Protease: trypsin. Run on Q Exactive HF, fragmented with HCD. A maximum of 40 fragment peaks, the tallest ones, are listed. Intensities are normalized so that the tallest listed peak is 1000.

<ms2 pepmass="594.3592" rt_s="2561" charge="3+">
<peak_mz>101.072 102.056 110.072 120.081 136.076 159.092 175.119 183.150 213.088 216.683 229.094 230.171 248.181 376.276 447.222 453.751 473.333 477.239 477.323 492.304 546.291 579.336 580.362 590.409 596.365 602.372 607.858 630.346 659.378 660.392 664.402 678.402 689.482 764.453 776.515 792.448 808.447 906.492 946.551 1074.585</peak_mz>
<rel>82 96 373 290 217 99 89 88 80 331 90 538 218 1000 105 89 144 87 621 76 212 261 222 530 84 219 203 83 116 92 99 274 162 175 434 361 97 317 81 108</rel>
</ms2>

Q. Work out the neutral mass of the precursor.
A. Multiplying (m/z − 1.00728) by 3 gives a neutral mass of 1780.056 Da.

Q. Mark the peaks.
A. 376.276 [y1], 477.323 [y2], 230.171 [tag ion], 590.409 [y3], 776.515 [y5], 792.448 [b5], 906.492 [b6], 678.402 [b4], 579.336 [b3], 136.076 [immonium Y], 764.453 [a5], 689.482 [y4], 1074.585 [b8-18], 660.392 [b4-18], 229.094 [internal NN], 492.304 [b2]

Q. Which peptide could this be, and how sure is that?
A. [TMT6plex]-VYSVNNVSVITK[TMT6plex] [99%]